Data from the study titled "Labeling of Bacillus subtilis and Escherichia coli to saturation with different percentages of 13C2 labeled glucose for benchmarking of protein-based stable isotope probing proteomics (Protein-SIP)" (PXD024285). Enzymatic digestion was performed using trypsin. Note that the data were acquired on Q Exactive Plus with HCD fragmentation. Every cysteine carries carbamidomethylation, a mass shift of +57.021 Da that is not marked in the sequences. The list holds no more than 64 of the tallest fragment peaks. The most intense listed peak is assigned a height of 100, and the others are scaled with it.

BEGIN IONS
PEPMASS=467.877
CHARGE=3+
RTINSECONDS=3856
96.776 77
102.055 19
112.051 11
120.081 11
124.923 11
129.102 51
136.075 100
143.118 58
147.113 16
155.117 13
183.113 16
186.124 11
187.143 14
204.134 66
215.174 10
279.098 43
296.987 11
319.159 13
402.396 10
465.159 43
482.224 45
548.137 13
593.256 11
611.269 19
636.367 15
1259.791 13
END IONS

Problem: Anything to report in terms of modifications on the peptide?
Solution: Yes, report deamidation on N10.

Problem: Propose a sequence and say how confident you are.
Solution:
* YDADVNLEYN[Deamidated]GK 0.99

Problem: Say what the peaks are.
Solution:
147.113 y1
204.134 y2
319.159 y3
482.224 y4
611.269 y5
279.098 b2
465.159 b4
129.102 y1-H2O
186.124 y2-H2O
593.256 y5-H2O
102.055 immonium E
136.075 immonium Y